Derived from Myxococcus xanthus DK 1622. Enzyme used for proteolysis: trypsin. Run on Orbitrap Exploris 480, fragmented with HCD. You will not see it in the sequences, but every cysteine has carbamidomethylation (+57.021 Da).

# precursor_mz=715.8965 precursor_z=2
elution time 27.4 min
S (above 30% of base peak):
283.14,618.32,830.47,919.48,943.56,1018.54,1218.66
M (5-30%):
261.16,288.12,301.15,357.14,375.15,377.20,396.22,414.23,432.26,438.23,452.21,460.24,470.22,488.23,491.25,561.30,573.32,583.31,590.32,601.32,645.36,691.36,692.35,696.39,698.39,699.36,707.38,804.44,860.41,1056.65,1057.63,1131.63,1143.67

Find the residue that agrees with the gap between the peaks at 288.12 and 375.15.
Difference 87.03, in line with serine (S) (residue mass 87.03).

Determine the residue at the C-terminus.
Arginine (R)

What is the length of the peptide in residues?
The peptide has 14 residues.

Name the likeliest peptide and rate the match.
TGESLLIVGEGTVR
Match confidence: secure

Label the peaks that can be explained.
432.26 -> y4, 561.30 -> y5, 618.32 -> y6, 830.47 -> y8, 943.56 -> y9, 1056.65 -> y10, 1143.67 -> y11, 288.12 -> b3, 375.15 -> b4, 488.23 -> b5, 601.32 -> b6, 357.14 -> b4-18, 470.22 -> b5-18, 583.31 -> b6-18, 696.39 -> b7-18, 460.24 -> a5, 707.38 -> prec-17^2+